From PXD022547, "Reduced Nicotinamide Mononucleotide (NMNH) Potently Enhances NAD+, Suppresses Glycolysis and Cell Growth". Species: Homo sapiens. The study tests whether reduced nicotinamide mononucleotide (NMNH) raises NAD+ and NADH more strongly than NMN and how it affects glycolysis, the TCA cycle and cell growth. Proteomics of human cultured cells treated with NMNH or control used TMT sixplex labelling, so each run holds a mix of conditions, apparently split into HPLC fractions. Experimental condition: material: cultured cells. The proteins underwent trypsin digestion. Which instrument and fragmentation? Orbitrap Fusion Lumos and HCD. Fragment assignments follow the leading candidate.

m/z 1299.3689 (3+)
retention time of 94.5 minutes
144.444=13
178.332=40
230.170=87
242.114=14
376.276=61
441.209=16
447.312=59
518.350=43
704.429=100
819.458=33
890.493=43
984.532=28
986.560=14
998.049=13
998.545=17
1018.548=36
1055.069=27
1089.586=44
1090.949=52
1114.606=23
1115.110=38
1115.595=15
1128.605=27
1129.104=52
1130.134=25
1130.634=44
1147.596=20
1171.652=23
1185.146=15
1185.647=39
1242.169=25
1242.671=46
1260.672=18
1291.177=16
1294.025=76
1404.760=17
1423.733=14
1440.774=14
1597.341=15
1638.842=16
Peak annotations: cleaved tag (230.17), b2 (242.11), y1 (376.28), b4 (441.21), y2 (447.31), y3 (518.35), y4 (704.43), y5 (819.46), y6 (890.49), b7 (984.53), b13(2+) (998.05), b13(2+)+i (998.55), y7 (1018.55), b14(2+) (1055.07), y8 (1089.59), b15(2+) (1128.61), b15(2+)+i (1129.10), y16(2+) (1130.13), y16(2+)+i (1130.63), b8 (1147.60), b16(2+) (1185.15), y9-17 (1185.65), b17(2+) (1242.17), b9-18 (1242.67), b9 (1260.67), b10 (1423.73)
Top candidate: (+42.01)-AQQAADK(+229.16)YLYVDK(+229.16)NFINNPLAQADWAAK(+229.16) [0.99]
Mods: acetylation on the N-terminus, a TMT 6/10/11-plex tag on K7, a TMT 6/10/11-plex tag on K13 and a TMT 6/10/11-plex tag on K28 | Precursor error: -0.7 ppm | Share of listed intensity explained: 72%